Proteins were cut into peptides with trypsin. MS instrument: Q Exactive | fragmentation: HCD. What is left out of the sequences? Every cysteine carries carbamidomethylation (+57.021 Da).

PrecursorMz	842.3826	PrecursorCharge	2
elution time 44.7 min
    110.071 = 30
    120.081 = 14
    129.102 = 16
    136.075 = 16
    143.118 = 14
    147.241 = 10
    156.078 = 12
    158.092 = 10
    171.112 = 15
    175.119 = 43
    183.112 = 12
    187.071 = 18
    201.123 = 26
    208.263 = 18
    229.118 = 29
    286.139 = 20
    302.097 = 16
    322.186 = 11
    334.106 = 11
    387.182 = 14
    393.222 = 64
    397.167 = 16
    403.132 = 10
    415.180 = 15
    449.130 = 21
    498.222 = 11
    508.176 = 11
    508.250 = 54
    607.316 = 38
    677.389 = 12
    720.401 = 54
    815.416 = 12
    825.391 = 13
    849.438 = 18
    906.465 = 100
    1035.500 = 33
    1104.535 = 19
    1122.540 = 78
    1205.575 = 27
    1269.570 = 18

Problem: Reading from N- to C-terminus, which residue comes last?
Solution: Arginine [R].

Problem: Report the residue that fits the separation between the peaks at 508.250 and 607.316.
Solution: A gap of 99.066 fits valine (V), residue mass 99.068.

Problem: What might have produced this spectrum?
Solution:
* LDGEM[Oxidation]SEGELVDAFR 0.99

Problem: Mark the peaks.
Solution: immonium F (120.081), y1-NH3 (158.092), y1 (175.119), internal GE (187.071), a2 (201.123), b2 (229.118), b3 (286.139), internal DGE (302.097), y2 (322.186), internal GEM[Oxidation] (334.106), y3 (393.222), b4-H2O (397.167), b4 (415.180), internal DGEM[Oxidation] (449.130), y4 (508.250), y5 (607.316), y6 (720.401), y7 (849.438), y8 (906.465), y9 (1035.500), y10-H2O (1104.535), y10 (1122.540), y11-CH4SO (1205.575), y11 (1269.570)

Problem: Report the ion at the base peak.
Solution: m/z 906.465 is identified as y8, representing the last 8 residues (GELVDAFR), charge 1+.